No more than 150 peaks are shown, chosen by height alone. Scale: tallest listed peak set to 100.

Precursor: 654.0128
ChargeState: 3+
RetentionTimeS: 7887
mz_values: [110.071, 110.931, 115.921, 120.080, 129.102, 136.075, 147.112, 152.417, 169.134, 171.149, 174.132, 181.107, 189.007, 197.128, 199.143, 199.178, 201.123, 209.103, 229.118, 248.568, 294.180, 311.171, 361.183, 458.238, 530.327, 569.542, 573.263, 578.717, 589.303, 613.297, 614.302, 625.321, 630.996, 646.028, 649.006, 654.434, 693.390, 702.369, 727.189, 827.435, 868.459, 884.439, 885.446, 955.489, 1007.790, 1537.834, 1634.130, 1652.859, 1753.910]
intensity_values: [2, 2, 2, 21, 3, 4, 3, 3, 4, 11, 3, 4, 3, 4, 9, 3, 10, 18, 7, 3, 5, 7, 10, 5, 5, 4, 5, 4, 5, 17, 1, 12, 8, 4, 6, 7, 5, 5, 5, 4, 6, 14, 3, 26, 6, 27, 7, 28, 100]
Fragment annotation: 120.080 (Imm-F), 129.102 (y1-18), 136.075 (Imm-Y), 147.112 (y1), 171.149 (a2), 199.143 (b2), 294.180 (y2), 311.171 (internal PVN), 458.238 (internal PVNF), 613.297 (y5), 614.302 (y5 isotope), 827.435 (y7), 884.439 (y8), 885.446 (y8 isotope), 955.489 (y9)
Interpretation: VVSYPVNFVAGTIGDFFK
Match confidence: probable
PTMs: none; Molecular formula: C95H138N20O25; Explained intensity: 29%; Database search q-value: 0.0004; Precursor neutral mass: 1959.017 Da; Order not shown by the fragments: S3-V9, T12-I13, G14-F16

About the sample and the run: Taxonomy: Staphylococcus aureus. Cleaved with trypsin. For these measurements the instrument was Orbitrap Fusion Lumos.